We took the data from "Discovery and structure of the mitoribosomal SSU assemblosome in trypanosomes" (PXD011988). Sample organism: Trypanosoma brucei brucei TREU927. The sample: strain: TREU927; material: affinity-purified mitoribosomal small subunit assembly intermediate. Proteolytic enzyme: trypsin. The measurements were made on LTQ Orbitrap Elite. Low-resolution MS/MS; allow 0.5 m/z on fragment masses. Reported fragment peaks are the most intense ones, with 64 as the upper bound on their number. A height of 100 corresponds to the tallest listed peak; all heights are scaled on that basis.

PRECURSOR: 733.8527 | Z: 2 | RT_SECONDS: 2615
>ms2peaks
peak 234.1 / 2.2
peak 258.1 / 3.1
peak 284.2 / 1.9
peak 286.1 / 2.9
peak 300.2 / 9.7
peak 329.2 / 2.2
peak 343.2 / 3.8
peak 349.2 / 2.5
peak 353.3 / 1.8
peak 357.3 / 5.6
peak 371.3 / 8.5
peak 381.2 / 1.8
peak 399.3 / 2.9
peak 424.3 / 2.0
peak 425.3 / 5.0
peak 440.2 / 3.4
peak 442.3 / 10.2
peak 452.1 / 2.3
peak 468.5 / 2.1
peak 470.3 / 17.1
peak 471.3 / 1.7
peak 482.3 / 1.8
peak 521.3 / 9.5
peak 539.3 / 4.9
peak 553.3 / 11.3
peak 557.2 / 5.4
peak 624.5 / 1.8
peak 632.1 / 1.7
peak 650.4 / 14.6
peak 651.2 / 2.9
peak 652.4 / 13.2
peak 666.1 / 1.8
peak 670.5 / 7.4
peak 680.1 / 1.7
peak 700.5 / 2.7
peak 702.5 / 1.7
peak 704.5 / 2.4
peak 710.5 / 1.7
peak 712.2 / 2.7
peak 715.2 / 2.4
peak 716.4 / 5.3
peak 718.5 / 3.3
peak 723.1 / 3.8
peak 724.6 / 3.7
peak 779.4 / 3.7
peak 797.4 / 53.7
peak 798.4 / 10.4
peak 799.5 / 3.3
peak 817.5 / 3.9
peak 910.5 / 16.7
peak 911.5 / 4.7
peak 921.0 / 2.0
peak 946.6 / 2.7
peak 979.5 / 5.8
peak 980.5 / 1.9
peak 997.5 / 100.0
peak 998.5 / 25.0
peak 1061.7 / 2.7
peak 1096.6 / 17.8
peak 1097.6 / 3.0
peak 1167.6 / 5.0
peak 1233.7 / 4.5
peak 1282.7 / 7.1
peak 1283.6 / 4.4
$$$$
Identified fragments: y2 234.1, y3 349.2, y5 521.3, y6 650.4, y7 797.4, y7^2+ 399.3, y8 910.5, y9 997.5, y10 1096.6, y11 1167.6, y12 1282.7, b3 300.2, b4 371.3, b5 470.3, b6 557.2, b7 670.5, b8 817.5, b9 946.6, b10 1061.7, b12 1233.7, y7-H2O 779.4, y9-H2O 979.5, b4-H2O 353.3, b6-H2O 539.3, b7-H2O 652.4, a4 343.2, a5 442.3, b5 isotope 471.3, y6 isotope 651.2, y7 isotope 798.4, y8 isotope 911.5, y9 isotope 998.5, y10 isotope 1097.6, y12 isotope 1283.6
Possible peptides:
#1 LADAVSIFEDGN[Deamidated]SK (prob. 0.99)
Mods: deamidation on N12 | Chemical formula: C63H99N15O25 | Theoretical neutral mass: 1465.6937 Da | Error: -1.9 ppm | Share of listed intensity explained: 81% | Species: Trypanosoma brucei | Residues the ladder does not order: L1-A2, S13-K14